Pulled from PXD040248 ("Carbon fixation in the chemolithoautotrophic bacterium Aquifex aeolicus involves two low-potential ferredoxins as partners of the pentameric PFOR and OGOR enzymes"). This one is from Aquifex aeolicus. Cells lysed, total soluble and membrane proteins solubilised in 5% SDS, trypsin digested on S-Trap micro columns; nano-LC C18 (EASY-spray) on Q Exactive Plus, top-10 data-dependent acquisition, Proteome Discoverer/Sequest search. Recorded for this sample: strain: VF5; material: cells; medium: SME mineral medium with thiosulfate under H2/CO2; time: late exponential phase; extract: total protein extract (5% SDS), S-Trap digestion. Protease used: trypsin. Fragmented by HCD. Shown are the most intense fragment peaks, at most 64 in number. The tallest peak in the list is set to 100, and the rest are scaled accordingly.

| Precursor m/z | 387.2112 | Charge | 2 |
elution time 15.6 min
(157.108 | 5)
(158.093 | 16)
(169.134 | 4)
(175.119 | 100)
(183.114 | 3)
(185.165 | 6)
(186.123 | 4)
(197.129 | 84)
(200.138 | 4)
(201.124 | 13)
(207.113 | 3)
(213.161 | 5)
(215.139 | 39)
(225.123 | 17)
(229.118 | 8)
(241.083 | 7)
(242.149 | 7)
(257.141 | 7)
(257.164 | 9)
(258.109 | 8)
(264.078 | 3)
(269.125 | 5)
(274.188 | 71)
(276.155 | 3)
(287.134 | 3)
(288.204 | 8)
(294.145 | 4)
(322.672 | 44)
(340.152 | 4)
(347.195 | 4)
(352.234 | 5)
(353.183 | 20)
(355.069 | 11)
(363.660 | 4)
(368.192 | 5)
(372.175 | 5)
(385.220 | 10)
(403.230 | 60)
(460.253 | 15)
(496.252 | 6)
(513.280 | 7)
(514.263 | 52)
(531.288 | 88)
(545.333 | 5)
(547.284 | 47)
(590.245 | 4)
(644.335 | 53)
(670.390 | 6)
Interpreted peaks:
175.119	y_1 +R
288.204	y_2 +L
403.230	y_3 +D
460.253	y_4 +G
531.288	y_5 +A
157.108	y_1-H2O
158.093	y_1-NH3
385.220	y_3-H2O
513.280	y_5-H2O
514.263	y_5-NH3
257.141	y_5-H2O(2+)
225.123	b_2-H2O
353.183	b_4-H2O
215.139	a_2
201.124	int DL-CO
229.118	int DL
258.109	int EAG
Candidate peptides:
1) LEAGDLR | 85%
2) ELAGDLR | 10%
Two adjacent residues could be the other way round.
PTMs: none
Chemical formula: C32H56N10O12
Bonds covered: 5 of 6
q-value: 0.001
Protein: Collagenase (col, O67129)
Residues the ladder does not order: L1-E2